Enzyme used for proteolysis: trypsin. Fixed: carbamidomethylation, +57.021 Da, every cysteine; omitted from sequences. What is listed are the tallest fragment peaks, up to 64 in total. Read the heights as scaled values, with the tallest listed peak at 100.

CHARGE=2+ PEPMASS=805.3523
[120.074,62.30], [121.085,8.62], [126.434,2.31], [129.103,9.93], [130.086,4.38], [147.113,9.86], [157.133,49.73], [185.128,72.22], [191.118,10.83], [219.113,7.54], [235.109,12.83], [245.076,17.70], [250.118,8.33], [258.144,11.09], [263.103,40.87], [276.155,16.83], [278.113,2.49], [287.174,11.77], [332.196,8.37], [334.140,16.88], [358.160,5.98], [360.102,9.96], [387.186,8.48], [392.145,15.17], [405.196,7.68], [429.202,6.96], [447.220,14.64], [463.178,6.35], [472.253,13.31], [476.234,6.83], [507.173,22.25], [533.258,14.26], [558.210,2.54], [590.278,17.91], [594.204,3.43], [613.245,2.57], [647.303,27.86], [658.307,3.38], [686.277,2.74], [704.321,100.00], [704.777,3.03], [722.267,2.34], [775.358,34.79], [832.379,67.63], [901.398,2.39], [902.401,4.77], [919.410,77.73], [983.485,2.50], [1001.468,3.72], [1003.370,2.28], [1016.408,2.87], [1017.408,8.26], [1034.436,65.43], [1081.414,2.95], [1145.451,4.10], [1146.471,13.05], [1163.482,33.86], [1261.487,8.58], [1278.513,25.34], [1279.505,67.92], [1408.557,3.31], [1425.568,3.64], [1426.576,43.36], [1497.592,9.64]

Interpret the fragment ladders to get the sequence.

The precursor at m/z 805.3523, charge 2+, has a neutral mass of 1608.690 Da.

y-ion series, C-terminus onward, starting at 19.018 (water plus a proton):
y1 147.113: +128.095 = K
y2 276.155: +129.042 = E
y3 405.196: +129.041 = E
y4 476.234: +71.038 = A
y5 533.258: +57.024 = G
y6 590.278: +57.020 = G
y7 647.303: +57.025 = G
y8 704.321: +57.018 = G
y9 775.358: +71.037 = A
y10 832.379: +57.021 = G
y11 919.410: +87.031 = S
y12 1034.436: +115.026 = D
y13 1163.482: +129.046 = E
y14 1278.513: +115.031 = D
y15 1425.568: +147.055 = F
MH+ exceeds the last y ion by 184.13, corresponding to a gap that could be A + L/I

b series, N-terminal end first, starting from the mass of a proton (1.007):
b2 185.128: +184.121 = a gap that could be A + L/I
b3 332.196: +147.068 = F
b4 447.220: +115.024 = D

Putting the steps together: [gap 184.121]FDEDSGAGGGGAEEK. This is not a full sequence.

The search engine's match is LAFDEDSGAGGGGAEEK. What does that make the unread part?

LA accounts for the 184.121 gap (calc. 184.121).
The peptide's calculated mass is 1608.690 Da.

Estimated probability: 0.99
Interpreted peaks:
147.113 y1 +K
276.155 y2 +E
405.196 y3 +E
476.234 y4 +A
533.258 y5 +G
590.278 y6 +G
647.303 y7 +G
704.321 y8 +G
775.358 y9 +A
832.379 y10 +G
919.410 y11 +S
1034.436 y12 +D
1163.482 y13 +E
1278.513 y14 +D
1425.568 y15 +F
185.128 b2 +LA
332.196 b3 +F
447.220 b4 +D
129.103 y1-H2O
130.086 y1-NH3
258.144 y2-H2O
387.186 y3-H2O
901.398 y11-H2O
1017.408 y12-NH3
1261.487 y14-NH3
1408.557 y15-NH3
704.777 y15-NH3++
157.133 a2
191.118 AF-CO internal
219.113 AF internal
235.109 FD-CO internal
245.076 DE internal
263.103 FD internal
334.140 AFD internal
360.102 DED internal
392.145 FDE internal
463.178 AFDE internal
507.173 FDED internal